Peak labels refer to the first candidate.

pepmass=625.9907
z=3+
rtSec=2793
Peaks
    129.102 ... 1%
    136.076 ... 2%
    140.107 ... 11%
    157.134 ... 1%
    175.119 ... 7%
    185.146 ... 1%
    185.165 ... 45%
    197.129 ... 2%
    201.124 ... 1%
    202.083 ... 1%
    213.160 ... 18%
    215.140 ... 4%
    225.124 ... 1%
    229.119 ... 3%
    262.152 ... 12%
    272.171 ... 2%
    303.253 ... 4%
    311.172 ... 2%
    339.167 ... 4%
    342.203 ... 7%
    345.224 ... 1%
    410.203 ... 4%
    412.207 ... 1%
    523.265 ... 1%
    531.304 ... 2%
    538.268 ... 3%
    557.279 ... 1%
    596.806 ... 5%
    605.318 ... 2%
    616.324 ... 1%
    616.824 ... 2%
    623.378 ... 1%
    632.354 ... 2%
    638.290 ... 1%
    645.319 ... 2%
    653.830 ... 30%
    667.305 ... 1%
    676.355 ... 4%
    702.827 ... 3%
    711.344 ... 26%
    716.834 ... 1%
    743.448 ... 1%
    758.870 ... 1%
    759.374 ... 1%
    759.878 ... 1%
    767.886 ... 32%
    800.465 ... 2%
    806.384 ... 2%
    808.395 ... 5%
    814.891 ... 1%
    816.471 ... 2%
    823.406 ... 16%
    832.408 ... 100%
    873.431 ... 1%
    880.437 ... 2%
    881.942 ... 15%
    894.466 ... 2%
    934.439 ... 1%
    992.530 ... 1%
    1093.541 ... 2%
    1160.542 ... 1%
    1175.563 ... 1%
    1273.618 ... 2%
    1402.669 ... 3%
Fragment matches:
832.408  y13 2+
185.165  a2
767.886  y12 2+
653.830  y10 2+
711.344  y11 2+
213.160  b2
823.406  y6
881.942  y14 2+
262.152  y2
175.119  y1
342.203  b3
596.806  y9 2+
229.119  internal VE
702.827  y11-NH3 2+
538.268  y4
645.319  y10-NH3 2+
806.384  y6-NH3
934.439  y7-NH3
873.431  y14-NH3 2+
412.207  y6 2+
759.878  y12-NH3 2+ M+1
667.305  y5
759.374  y12-NH3 2+
201.124  internal VE-CO
Rank 1: LVEIDNGK[Propionyl]QREFESR (prob. 90%)
Modifications: propionylation on K8 | Formula: C80H130N24O28 | Calculated mass: 1874.9486 Da | Explained intensity: 79% | Bonds covered: 11 of 14 | Source protein: Prelamin-A/C (LMNA, P02545) | Protein's organism: Homo sapiens | Order not shown by the fragments: G7-Q9, F12-E13

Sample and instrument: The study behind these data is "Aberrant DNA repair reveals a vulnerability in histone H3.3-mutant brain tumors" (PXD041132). The sample analysed here came from Homo sapiens. Conditions of this sample: strain: U2OS; material: cells (histone gel bands from total extract). The proteins were cleaved with trypsin. Tandem mass spectra were obtained on Q Exactive HF by means of HCD fragmentation.